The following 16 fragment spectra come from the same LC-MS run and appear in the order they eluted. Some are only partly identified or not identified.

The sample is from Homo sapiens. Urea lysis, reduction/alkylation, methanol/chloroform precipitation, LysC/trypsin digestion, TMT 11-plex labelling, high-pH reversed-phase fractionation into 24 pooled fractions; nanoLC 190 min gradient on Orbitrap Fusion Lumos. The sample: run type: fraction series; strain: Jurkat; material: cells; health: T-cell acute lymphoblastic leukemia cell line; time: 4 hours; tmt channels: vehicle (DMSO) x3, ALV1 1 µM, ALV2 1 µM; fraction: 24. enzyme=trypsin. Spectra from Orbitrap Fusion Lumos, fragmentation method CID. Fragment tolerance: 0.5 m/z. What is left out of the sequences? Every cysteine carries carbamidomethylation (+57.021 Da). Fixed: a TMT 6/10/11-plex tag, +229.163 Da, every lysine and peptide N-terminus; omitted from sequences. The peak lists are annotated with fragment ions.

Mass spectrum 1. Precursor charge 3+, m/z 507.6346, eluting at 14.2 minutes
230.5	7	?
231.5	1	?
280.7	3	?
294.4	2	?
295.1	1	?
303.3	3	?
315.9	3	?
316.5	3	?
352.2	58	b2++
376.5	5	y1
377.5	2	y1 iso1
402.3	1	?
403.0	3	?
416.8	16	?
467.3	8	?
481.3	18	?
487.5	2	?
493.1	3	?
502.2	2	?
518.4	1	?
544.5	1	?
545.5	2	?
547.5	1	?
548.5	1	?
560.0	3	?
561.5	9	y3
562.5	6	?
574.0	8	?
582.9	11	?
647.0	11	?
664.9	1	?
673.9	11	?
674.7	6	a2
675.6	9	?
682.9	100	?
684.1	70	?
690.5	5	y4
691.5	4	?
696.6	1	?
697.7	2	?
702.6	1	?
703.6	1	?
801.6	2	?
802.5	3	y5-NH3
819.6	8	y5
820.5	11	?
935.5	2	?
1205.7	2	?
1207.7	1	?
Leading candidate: KDEEGQK 0.90
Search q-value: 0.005; Precursor neutral mass: 1519.882 Da

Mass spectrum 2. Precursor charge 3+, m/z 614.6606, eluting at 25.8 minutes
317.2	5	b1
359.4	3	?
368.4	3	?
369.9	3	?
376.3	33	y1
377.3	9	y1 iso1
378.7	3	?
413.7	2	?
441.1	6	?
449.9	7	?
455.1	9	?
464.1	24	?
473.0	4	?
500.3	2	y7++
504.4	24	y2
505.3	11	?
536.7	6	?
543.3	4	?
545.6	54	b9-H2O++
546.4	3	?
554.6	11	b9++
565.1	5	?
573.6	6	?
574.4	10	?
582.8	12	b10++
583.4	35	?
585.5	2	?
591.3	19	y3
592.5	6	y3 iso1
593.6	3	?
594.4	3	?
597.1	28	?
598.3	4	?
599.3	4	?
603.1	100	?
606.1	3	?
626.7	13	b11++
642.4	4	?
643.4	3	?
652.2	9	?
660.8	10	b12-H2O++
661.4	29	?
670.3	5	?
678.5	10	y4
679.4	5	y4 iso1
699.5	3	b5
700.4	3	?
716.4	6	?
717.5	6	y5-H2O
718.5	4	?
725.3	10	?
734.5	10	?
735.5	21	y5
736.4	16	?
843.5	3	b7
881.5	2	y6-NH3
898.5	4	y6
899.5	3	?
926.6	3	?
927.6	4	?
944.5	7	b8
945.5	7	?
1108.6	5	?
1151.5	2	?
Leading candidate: SPPSTGSTYGSSQK 0.99
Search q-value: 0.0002; Precursor neutral mass: 1840.960 Da

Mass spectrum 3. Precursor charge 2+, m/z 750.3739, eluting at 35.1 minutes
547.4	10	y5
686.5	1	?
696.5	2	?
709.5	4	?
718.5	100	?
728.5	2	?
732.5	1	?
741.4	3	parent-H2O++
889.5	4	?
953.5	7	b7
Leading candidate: TMATM[Oxidation]GDTLASR 0.30; TM[Oxidation]ATMGDTLASR 0.30; another sequence or form 0.40
Precursor neutral mass: 1498.733 Da

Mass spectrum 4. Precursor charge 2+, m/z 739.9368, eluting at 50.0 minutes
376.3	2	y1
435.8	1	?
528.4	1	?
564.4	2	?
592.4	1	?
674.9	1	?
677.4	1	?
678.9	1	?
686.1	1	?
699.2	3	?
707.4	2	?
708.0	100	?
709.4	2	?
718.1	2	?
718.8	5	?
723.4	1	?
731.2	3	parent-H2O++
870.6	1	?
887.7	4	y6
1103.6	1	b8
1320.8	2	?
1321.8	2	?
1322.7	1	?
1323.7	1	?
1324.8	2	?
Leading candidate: TNM[Oxidation]PIITSK 0.90
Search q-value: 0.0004; Precursor neutral mass: 1477.859 Da

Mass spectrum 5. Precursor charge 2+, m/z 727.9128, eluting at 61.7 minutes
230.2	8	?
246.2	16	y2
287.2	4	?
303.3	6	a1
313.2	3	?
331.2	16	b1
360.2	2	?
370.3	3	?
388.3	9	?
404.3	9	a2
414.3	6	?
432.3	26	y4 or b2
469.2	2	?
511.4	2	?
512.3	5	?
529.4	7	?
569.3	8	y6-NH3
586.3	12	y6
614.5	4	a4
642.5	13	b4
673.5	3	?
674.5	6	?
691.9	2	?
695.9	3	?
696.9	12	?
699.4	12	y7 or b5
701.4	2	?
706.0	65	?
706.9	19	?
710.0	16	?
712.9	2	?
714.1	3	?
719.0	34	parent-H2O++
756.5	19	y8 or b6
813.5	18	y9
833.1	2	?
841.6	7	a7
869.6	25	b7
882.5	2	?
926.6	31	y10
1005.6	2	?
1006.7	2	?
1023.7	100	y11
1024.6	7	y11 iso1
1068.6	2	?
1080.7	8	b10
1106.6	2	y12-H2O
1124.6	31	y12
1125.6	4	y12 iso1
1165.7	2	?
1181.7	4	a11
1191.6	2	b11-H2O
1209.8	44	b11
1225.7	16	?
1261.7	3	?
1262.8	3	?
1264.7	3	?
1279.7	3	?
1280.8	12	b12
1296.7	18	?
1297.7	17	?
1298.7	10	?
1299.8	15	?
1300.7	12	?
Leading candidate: TTPLGGLGPGEAR 0.99
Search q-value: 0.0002; Precursor neutral mass: 1453.811 Da

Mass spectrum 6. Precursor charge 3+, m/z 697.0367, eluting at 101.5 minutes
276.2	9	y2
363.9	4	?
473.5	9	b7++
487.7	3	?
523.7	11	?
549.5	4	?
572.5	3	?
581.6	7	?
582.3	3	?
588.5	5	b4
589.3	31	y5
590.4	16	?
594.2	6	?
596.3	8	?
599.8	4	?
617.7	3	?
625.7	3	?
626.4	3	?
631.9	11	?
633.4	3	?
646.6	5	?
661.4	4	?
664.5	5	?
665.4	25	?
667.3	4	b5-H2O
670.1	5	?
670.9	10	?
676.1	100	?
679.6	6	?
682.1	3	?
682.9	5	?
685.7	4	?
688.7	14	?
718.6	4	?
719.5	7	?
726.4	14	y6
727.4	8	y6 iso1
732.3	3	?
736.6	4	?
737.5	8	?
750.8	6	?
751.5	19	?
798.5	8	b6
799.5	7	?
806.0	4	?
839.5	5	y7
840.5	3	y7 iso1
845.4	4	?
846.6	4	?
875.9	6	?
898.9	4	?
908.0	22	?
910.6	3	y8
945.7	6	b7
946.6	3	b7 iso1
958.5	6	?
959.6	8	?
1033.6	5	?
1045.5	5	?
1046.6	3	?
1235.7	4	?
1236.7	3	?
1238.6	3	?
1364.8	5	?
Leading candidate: VTTGPIFSM[Oxidation]ALHPSETR 0.99
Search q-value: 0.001; Precursor neutral mass: 2088.088 Da

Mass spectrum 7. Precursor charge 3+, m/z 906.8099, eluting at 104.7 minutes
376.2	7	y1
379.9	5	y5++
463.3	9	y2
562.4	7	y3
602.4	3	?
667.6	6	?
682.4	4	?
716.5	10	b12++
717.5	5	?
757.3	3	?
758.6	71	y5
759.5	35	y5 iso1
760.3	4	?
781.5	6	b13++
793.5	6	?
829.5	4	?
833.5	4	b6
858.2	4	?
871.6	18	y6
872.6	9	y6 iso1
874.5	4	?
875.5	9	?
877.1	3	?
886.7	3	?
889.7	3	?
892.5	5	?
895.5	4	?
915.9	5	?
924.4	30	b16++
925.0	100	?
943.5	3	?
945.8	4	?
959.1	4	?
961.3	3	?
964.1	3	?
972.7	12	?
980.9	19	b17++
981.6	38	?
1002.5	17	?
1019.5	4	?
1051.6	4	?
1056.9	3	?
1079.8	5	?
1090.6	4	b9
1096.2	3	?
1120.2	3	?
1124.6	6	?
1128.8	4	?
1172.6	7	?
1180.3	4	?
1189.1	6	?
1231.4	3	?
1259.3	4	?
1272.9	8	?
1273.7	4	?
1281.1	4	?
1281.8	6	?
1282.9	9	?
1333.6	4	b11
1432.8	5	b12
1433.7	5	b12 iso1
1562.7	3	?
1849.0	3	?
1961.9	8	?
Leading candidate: GSEQTTGAENEVETNALPVVSK 0.99
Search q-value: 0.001; Precursor neutral mass: 2717.408 Da

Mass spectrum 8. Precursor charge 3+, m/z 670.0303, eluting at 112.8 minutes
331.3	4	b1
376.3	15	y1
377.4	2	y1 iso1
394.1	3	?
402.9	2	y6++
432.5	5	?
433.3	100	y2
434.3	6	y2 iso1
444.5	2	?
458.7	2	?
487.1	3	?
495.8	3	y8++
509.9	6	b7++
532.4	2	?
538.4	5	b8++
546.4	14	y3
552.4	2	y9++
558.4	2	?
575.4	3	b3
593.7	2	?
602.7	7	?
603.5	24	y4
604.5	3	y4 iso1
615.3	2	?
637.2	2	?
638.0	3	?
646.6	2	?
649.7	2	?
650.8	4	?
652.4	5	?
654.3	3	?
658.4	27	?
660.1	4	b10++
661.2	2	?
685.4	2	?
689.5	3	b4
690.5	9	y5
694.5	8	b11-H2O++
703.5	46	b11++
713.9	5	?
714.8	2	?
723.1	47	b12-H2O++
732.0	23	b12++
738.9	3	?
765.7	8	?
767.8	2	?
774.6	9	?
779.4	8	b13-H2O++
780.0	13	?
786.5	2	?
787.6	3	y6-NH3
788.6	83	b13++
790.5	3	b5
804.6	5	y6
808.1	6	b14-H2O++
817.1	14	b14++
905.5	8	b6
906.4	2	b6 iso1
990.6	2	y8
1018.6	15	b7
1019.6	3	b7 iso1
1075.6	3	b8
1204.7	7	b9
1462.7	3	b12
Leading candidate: TPFNTDLGENSGIGK 0.99
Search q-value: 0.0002; Precursor neutral mass: 2007.069 Da

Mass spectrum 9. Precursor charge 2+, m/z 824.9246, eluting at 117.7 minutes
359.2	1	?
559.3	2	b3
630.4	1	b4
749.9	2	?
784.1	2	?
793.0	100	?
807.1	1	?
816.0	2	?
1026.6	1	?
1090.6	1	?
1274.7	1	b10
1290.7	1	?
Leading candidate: EAEAM[Oxidation]ALLAEAER 0.90
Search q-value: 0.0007; Precursor neutral mass: 1647.835 Da

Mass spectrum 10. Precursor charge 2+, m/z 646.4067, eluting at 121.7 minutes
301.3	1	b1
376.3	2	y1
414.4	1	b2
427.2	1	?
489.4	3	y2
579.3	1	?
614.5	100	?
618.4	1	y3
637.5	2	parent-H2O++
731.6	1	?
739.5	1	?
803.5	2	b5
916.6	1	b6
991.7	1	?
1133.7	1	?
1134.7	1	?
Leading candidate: ALM[Oxidation]LELK 0.90
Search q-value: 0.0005; Precursor neutral mass: 1290.799 Da

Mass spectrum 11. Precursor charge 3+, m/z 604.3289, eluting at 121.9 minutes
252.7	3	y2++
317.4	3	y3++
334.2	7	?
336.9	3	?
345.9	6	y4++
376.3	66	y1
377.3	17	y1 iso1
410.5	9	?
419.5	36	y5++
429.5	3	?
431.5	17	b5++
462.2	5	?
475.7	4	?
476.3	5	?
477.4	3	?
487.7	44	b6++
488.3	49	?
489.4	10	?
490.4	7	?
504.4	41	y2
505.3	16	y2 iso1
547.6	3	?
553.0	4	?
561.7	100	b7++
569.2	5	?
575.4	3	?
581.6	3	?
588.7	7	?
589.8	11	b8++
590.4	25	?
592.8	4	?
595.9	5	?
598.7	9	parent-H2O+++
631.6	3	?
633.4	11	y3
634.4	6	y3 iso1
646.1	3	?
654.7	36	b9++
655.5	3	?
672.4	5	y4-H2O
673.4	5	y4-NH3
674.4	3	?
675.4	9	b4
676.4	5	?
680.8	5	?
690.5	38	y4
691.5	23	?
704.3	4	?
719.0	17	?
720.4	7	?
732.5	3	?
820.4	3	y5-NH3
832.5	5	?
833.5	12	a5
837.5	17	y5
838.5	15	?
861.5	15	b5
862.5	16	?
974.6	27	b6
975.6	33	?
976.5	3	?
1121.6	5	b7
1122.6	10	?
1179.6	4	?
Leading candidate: ETSQWLFGEQK 0.99
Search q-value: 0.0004; Precursor neutral mass: 1809.965 Da

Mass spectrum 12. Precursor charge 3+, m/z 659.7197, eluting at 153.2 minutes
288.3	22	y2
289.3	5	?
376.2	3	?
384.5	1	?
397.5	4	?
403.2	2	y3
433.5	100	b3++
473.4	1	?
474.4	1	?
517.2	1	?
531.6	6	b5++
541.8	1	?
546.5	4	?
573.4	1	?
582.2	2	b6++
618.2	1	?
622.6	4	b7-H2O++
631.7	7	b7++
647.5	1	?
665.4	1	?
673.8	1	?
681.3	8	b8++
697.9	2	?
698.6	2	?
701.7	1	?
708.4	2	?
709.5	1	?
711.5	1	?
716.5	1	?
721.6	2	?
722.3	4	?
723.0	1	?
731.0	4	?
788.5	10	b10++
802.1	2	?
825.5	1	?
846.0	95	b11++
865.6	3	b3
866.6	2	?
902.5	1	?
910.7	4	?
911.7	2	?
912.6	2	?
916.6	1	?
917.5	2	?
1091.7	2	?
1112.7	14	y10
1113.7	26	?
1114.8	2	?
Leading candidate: YKDPVTVVVDDLR 0.99
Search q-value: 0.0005; Precursor neutral mass: 1976.137 Da

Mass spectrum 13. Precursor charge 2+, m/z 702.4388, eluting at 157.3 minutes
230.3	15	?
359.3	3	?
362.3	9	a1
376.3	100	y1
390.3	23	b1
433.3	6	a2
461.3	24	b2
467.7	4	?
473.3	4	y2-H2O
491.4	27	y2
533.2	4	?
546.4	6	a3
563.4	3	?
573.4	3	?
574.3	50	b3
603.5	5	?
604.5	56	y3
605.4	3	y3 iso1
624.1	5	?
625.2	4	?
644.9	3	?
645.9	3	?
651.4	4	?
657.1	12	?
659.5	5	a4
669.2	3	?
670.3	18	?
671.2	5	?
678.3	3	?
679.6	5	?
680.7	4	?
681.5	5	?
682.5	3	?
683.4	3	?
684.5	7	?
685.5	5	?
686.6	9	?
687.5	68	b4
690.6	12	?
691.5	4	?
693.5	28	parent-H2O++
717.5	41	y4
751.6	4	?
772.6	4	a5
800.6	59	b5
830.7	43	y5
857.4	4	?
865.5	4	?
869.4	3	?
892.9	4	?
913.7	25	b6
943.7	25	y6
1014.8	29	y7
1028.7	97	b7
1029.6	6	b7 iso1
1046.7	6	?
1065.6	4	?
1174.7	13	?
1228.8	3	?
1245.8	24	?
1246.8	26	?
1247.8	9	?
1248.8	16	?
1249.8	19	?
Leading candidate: CALLILDK 0.99
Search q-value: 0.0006; Precursor neutral mass: 1402.863 Da

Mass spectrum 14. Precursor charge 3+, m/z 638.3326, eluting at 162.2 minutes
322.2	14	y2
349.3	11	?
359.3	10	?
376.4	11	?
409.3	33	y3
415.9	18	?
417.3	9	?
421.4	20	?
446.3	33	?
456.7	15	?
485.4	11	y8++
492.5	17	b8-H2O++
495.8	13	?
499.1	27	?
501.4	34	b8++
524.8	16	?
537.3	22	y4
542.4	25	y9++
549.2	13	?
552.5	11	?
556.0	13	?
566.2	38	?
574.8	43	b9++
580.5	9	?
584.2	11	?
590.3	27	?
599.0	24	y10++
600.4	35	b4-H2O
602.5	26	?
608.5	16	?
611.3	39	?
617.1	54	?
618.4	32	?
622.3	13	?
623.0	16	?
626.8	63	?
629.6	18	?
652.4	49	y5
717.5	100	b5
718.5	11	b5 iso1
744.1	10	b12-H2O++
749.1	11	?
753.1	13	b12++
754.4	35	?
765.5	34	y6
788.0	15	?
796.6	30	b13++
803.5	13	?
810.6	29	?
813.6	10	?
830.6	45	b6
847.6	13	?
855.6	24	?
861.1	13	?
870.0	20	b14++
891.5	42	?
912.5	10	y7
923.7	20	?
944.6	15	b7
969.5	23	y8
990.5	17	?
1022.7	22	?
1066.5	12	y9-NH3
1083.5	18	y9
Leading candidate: MVSAVLNGM[Oxidation]LDQSFR 0.99
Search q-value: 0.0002; Precursor neutral mass: 1911.976 Da

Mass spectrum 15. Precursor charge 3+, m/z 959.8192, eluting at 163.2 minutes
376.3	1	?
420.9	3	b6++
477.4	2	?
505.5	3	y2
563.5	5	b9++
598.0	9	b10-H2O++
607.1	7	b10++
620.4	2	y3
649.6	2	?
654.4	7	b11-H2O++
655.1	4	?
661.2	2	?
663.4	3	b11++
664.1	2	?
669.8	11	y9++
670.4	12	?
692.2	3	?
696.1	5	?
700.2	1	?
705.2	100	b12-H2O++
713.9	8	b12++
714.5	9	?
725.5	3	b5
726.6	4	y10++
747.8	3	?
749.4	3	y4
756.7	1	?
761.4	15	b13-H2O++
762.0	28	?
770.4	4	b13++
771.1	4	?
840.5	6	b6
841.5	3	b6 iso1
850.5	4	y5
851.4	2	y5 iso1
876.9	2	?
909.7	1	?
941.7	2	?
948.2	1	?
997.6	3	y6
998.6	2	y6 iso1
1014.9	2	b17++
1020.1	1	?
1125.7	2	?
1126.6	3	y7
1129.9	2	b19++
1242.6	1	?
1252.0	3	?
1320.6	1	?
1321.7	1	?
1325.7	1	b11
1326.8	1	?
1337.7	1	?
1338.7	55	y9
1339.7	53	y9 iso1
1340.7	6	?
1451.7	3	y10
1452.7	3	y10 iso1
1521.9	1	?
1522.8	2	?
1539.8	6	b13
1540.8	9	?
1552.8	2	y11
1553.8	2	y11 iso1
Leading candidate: HSTGIDIGDSLTIPDEFTEDEK 0.99
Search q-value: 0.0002; Precursor neutral mass: 2876.436 Da

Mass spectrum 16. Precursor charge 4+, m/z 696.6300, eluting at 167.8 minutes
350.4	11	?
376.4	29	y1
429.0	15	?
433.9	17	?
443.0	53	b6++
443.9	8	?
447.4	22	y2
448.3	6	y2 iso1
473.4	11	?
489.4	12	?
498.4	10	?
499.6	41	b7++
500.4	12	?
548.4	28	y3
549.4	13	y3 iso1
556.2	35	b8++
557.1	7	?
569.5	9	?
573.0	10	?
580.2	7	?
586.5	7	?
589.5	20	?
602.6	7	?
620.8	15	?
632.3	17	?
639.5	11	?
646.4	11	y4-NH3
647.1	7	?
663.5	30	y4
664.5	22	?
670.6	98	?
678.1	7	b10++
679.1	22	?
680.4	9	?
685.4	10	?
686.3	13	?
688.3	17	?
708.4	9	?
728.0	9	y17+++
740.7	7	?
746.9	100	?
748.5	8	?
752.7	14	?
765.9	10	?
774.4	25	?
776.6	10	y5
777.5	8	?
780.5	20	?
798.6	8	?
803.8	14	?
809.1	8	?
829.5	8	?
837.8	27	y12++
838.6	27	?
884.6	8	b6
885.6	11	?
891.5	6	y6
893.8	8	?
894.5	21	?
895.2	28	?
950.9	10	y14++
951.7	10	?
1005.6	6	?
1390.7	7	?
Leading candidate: IPYGSHIIPFHLCQDLDTAK 0.99
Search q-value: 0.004; Precursor neutral mass: 2782.491 Da